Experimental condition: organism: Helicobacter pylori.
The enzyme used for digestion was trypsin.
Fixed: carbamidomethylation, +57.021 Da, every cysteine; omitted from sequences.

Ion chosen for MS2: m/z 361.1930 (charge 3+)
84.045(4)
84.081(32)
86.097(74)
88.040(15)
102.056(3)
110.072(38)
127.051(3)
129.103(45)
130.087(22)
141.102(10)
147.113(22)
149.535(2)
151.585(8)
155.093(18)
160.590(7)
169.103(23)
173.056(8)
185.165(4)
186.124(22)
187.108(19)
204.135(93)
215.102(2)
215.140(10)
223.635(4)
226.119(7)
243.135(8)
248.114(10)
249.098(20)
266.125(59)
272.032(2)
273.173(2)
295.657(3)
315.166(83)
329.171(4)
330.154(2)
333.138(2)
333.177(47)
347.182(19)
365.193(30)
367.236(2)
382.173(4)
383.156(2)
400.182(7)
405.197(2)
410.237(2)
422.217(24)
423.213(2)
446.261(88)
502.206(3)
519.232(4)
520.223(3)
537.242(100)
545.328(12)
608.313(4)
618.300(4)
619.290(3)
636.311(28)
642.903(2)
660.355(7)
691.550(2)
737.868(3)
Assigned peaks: 147.113 (y1); 204.135 (y2); 333.177 (y3); 446.261 (y4); 223.635 (y4++); 545.328 (y5); 660.355 (y6); 266.125 (b2); 365.193 (b3); 422.217 (b4); 537.242 (b5); 636.311 (b6); 129.103 (y1-H2O); 130.087 (y1-NH3); 186.124 (y2-H2O); 187.108 (y2-NH3); 315.166 (y3-H2O); 248.114 (b2-H2O); 249.098 (b2-NH3); 347.182 (b3-H2O); 519.232 (b5-H2O); 618.300 (b6-H2O); 619.290 (b6-NH3); 608.313 (a6); 173.056 (internal-GD); 215.102 (internal-DV); 215.140 (internal-LE-CO); 243.135 (internal-LE); 400.182 (internal-QVGD); 84.045 (Imm-E-H2O); 84.081 (Imm-K-NH3); 86.097 (Imm-L/I); 88.040 (Imm-D); 102.056 (Imm-E); 110.072 (Imm-H)
Likeliest peptide: HQVGDVLEGK (prob. 99%)
PTMs: none
Chemical formula: C46H76N14O16
Calculated monoisotopic mass: 1080.5564 Da
Bond coverage: 8 of 9
Taxon: Helicobacter pylori
Measured neutral mass: 1080.557 Da